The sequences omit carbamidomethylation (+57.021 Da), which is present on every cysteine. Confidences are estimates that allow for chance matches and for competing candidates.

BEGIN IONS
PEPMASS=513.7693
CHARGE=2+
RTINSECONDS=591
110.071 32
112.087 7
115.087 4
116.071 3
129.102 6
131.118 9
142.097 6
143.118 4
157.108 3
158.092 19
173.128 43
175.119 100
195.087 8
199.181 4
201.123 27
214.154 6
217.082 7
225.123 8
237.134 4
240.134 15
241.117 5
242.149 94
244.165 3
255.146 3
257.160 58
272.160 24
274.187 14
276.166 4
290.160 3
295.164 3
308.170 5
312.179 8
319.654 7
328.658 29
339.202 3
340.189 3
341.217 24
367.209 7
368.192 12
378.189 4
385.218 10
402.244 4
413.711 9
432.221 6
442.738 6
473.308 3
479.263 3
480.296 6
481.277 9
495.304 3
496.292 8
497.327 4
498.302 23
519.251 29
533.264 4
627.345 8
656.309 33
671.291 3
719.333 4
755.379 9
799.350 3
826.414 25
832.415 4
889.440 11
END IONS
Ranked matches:
* TVAVHSAADR (99%)
Elemental formula: C42H71N15O15
Precursor mass error: -1.3 ppm
Matched intensity: 49%
Bond coverage: 6 of 9
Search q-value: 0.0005
Precursor neutral mass: 1025.524 Da
Stretches of unproven order: T1-V2, A7-D9
Assignments:
175.12 y1
173.13 a2
656.31 y6
110.07 immonium H
519.25 y5
328.66 y6(2+)
201.12 b2
826.41 y8
272.16 b3
158.09 y1-NH3
755.38 y7
413.71 y8(2+)
112.09 immonium R-NH3
319.65 y6-H2O(2+)
432.22 y4
308.17 internal AVH
378.19 y7(2+)
237.13 internal VH
244.17 a3
157.11 y1-H2O

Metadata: The protein sample was treated with trypsin for digestion. Spectra from Q Exactive, fragmentation method HCD.